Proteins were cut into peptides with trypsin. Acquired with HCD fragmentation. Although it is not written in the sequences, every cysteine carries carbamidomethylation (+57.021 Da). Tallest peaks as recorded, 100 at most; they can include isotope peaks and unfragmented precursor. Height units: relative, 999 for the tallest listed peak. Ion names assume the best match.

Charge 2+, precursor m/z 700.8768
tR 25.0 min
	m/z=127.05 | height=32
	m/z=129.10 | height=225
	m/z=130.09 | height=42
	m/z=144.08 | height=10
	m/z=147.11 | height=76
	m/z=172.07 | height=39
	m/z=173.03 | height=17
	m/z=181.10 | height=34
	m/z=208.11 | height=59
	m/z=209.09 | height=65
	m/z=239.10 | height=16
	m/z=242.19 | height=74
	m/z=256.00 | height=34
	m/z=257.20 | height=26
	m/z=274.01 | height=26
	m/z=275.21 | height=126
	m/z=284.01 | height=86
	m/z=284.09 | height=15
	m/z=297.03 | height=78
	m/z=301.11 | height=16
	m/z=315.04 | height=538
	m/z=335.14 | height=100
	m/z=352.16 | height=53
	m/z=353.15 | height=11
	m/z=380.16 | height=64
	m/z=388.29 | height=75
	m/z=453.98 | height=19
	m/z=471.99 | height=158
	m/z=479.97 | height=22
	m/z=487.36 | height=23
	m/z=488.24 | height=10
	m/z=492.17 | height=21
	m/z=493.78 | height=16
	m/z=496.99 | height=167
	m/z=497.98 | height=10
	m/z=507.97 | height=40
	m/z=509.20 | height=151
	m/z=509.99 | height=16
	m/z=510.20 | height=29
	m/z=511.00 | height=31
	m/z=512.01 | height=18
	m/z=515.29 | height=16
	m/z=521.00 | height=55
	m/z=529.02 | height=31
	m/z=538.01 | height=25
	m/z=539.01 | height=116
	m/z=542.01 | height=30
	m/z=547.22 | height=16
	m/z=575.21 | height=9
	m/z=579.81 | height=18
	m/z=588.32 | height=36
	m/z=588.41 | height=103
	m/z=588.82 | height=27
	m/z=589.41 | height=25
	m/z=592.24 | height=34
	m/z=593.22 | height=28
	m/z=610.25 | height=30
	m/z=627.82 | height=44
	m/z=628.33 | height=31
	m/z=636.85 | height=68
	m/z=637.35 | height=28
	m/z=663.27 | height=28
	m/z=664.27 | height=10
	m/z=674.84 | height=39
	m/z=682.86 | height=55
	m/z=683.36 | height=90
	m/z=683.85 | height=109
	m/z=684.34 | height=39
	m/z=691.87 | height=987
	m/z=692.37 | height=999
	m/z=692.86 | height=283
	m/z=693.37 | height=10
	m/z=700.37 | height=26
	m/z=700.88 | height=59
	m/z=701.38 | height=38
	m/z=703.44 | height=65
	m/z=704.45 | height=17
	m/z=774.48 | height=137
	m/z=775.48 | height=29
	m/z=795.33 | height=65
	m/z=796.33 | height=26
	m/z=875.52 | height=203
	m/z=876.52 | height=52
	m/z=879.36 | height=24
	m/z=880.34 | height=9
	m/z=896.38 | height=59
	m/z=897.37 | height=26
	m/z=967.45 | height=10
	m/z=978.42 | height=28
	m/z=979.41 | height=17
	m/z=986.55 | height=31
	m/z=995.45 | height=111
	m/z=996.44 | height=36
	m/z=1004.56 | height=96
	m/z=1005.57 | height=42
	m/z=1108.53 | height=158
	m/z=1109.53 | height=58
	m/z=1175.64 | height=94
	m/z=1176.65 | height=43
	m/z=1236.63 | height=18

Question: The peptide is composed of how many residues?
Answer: 13 residues.

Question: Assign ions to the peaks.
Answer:
p-NH3(2+) 692.37
p-H2O(2+) 691.87
p-NH3(2+) M+1 692.86
y1-H2O 129.10
y8 875.52
b11-H2O 1108.53
b5-NH3 509.20
y7 774.48
y2 275.21
b10-H2O 995.45
y5 588.41
y9 1004.56
y11 1175.64
y1 147.11
y3 388.29
int. LK 242.19
y12(2+) 636.85
b8-H2O 795.33
y6 703.44
b2-NH3 209.09
b4-NH3 380.16
b9-H2O 896.38
b2-H2O 208.11
b11-H2O M+1 1109.53
y8 M+1 876.52
b12(2+) 627.82
y11 M+1 1176.65
y9 M+1 1005.57
y1-NH3 130.09
int. GN 172.07
b10-H2O M+1 996.44
y11(2+) 588.32
y9-H2O 986.55
b12(2+) M+1 628.33
b6-NH3 610.25
y7 M+1 775.48
b5-NH3 M+1 510.20
y12(2+) M+1 637.35
y11(2+) M+1 588.82
b8-H2O M+1 796.33
y2-H2O 257.20
y5 M+1 589.41
y4 487.36
b12-H2O 1236.63
y11-NH3(2+) 579.81
y6 M+1 704.45
int. GNE 301.11
y9-H2O(2+) 493.78
int. GN-CO 144.08
p-NH3(2+) M+2 693.37

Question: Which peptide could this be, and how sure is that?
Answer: QPGNETADTVLKK 0.99